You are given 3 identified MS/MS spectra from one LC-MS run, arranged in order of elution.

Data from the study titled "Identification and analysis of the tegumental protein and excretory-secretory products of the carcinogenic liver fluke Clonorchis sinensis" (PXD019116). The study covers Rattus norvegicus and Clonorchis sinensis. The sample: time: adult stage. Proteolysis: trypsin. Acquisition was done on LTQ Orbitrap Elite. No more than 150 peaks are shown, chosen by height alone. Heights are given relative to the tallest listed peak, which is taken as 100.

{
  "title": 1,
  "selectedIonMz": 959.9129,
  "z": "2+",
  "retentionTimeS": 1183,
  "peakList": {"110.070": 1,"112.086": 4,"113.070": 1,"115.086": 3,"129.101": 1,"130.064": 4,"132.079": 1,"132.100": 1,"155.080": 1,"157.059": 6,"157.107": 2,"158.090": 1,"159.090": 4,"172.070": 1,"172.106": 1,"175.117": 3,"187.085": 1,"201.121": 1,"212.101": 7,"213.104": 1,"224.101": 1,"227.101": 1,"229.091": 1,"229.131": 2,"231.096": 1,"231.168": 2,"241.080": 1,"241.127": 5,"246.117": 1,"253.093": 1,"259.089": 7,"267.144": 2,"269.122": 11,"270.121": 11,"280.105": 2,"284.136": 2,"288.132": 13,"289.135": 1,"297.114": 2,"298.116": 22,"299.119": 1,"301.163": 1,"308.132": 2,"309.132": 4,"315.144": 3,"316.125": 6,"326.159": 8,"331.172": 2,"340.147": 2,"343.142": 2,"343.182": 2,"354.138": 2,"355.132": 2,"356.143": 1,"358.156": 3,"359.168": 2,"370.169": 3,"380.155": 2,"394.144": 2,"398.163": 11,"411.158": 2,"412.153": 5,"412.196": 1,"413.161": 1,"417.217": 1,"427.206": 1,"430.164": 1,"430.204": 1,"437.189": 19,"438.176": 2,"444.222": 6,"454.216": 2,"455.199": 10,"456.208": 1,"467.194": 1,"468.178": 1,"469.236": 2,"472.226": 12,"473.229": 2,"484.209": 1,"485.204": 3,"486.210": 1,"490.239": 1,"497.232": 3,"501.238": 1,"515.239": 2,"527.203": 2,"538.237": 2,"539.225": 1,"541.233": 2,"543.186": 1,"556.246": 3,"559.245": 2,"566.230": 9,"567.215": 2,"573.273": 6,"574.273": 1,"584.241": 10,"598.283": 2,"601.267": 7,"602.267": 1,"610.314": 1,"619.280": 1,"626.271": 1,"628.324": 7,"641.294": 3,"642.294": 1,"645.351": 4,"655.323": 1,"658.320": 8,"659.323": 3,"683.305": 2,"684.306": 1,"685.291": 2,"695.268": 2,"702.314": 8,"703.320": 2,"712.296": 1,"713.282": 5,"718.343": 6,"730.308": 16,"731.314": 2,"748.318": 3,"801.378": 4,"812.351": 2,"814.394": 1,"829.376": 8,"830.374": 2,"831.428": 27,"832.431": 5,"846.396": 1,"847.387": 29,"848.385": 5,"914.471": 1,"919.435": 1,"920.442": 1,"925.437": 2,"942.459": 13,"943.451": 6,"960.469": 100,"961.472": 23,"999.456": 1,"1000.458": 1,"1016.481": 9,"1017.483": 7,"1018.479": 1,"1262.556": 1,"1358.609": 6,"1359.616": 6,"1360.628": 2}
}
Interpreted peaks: 175.12 is y1 +R, 417.22 is y5, 658.32 is y8 +PGS, 919.44 is y11 +GGF, 1016.48 is y12 +P, 1358.61 is y16, 316.13 is b5, 430.16 is b7 +GG, 157.11 is y1-H2O, 158.09 is y1-NH3, 229.13 is y2-NH3, 641.29 is y8-NH3, 999.46 is y12-NH3, 298.12 is b5-H2O, 355.13 is b6-H2O, 412.15 is b7-H2O, 543.19 is b8-H2O, 112.09 is immonium R-NH3, 299.12 is b5-H2O M+1, 642.29 is y8-NH3 M+1, 659.32 is y8 M+1, 920.44 is y11 M+1, 1000.46 is y12-NH3 M+1, 1017.48 is y12 M+1, 1018.48 is y12 M+2, 1359.62 is y16 M+1, 1360.63 is y16 M+2
Call: SGGGGGGMPGGMPGGFPGSGGGAR 90%
Mass error: -5.1 ppm; Observed mass: 1917.811 Da; Peptide ends: one end was not made by the enzyme

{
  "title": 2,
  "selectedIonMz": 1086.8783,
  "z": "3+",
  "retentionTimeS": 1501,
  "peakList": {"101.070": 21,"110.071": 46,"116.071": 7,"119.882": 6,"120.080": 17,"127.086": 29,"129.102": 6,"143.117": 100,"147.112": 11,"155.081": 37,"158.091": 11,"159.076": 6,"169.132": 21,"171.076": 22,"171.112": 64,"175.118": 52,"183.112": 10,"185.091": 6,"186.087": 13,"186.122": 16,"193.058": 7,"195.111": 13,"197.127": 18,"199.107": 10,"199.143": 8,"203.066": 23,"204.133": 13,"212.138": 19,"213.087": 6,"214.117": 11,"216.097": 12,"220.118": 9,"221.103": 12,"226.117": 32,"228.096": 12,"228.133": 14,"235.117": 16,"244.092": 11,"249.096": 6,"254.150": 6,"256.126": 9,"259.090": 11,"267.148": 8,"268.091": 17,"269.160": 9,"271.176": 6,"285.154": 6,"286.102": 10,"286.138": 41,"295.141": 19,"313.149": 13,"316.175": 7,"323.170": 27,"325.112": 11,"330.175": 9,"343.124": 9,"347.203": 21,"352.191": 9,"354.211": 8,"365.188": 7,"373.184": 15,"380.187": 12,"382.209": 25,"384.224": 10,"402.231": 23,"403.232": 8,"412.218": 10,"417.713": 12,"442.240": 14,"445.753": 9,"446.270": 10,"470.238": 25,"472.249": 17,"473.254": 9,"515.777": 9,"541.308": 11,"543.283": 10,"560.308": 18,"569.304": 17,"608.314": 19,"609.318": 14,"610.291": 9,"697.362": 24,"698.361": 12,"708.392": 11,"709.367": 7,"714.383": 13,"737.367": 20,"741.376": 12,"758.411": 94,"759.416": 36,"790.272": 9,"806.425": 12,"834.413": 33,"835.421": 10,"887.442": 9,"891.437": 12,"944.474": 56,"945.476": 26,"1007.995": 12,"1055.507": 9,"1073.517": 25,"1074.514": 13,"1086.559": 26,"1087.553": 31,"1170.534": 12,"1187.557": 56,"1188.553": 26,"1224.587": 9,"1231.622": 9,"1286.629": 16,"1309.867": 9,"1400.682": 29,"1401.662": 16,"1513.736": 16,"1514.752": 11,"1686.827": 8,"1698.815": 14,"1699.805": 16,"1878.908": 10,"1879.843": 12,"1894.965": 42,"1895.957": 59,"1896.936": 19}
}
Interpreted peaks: 175.12 is y1 +R, 347.20 is y3 +TA, 446.27 is y4 +V, 560.31 is y5 +N, 758.41 is y7 +PT, 887.44 is y8 +E, 944.47 is y9 +G, 1073.52 is y10 +E, 1187.56 is y11 +N, 1286.63 is y12 +V, 1400.68 is y13 +N, 1513.74 is y14 +I, 1698.82 is y16 +GQ, 1894.97 is y18 +PV, 171.11 is b2 +GL, 286.14 is b3 +D, 158.09 is y1-NH3, 330.18 is y3-NH3, 543.28 is y5-NH3, 741.38 is y7-NH3, 1055.51 is y10-H2O, 1170.53 is y11-NH3, 1008.00 is y19-NH3++, 143.12 is a2, 127.09 is int. GP-CO, 155.08 is int. GP, 159.08 is int. TG, 169.13 is int. PV-CO, 186.09 is int. GQ, 186.12 is int. NV-CO, 195.11 is int. PP, 197.13 is int. PV, 199.11 is int. PT, 203.07 is int. DS, 214.12 is int. NV, 216.10 is int. TN, 226.12 is int. PQ, 228.13 is int. VQ, 235.12 is int. HP, 244.09 is int. NE, 254.15 is int. PVG, 256.13 is int. TGP, 285.15 is int. VGQ, 313.15 is int. PTN, 323.17 is int. PPQ, 365.19 is int. VQH, 373.18 is int. PQF, 380.19 is int. GPPQ, 382.21 is int. PVGQ, 412.22 is int. PTNV, 470.24 is int. PPQF, 472.25 is int. PQFV, 569.30 is int. PPQFV, 697.36 is int. PPQFVQ, 737.37 is int. PQFVQH, 101.07 is immonium Q, 110.07 is immonium H, 120.08 is immonium F, 473.25 is int. PQFV M+1, 698.36 is int. PPQFVQ M+1, 759.42 is y7 M+1, 945.48 is y9 M+1, 1074.51 is y10 M+1, 1188.55 is y11 M+1, 1514.75 is y14 M+1, 1699.81 is y16 M+1, 1895.96 is y18 M+1
Call: GLDSTGPPQFVQHPVGQINVNEGEPTNVTAR 99%
Mass error: +2.0 ppm; Observed mass: 3257.613 Da; Peptide ends: one end was not made by the enzyme

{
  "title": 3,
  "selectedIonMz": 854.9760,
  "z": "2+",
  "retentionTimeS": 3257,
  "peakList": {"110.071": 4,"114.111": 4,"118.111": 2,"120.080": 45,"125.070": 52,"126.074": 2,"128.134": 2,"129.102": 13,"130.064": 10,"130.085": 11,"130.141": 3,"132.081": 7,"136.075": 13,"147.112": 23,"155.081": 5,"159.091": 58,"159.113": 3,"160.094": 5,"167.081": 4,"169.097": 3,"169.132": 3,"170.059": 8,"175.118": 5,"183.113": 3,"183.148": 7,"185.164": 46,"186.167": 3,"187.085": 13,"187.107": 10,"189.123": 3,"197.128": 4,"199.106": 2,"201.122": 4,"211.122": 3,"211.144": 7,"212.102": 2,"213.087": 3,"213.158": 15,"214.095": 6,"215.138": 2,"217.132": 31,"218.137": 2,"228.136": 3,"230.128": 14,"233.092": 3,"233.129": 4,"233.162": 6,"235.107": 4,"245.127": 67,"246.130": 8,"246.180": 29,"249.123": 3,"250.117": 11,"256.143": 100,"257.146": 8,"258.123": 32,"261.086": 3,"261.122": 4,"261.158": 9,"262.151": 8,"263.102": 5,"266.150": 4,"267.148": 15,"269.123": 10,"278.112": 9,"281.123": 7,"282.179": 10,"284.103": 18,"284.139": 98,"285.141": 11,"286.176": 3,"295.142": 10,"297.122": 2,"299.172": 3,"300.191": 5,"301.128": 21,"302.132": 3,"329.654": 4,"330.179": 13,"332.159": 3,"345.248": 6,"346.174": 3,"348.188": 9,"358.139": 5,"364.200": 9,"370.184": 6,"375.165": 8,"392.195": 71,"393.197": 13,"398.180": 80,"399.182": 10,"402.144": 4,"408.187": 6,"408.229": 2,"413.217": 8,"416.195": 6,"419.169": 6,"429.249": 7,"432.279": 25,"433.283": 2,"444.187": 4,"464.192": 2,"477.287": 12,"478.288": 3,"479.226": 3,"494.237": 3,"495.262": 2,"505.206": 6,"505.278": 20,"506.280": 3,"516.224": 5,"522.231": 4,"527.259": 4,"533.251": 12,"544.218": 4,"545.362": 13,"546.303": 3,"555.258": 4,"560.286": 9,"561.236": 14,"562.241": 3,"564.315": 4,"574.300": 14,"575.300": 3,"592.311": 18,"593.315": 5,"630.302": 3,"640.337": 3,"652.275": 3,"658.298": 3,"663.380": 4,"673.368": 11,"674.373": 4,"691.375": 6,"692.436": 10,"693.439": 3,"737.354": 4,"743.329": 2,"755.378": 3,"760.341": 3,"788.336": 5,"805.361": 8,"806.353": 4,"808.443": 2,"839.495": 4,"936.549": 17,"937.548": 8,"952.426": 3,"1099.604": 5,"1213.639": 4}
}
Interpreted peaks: 147.11 is y1 +K, 246.18 is y2 +V, 345.25 is y3 +V, 432.28 is y4 +S, 545.36 is y5 +L, 692.44 is y6 +F, 839.50 is y7 +F, 936.55 is y8 +P, 1099.60 is y9 +Y, 213.16 is b2 +IV, 129.10 is y1-H2O, 130.09 is y1-NH3, 755.38 is b6-H2O, 185.16 is a2, 282.18 is int. LSV-H2O, 286.18 is int. SVV, 300.19 is int. LSV, 330.18 is int. FLS-H2O, 348.19 is int. FLS, 375.17 is int. NYP, 392.20 is int. PFF, 398.18 is int. PWN, 408.19 is int. YPF, 464.19 is int. WNY, 505.28 is int. PFFL, 522.23 is int. NYPF, 555.26 is int. YPFF, 592.31 is int. PFFLS, 658.30 is int. PWNYP, 691.38 is int. PFFLSV, 805.36 is int. PWNYPF, 120.08 is immonium F, 136.08 is immonium Y, 159.09 is immonium W, 160.09 is immonium W M+1, 186.17 is a2 M+1, 393.20 is int. PFF M+1, 399.18 is int. PWN M+1, 433.28 is y4 M+1, 506.28 is int. PFFL M+1, 593.32 is int. PFFLS M+1, 693.44 is y6 M+1, 937.55 is y8 M+1
Call: IVPWNYPFFLSVVK 99%
Mass error: -0.8 ppm; Observed mass: 1707.937 Da; Peptide ends: one end was not made by the enzyme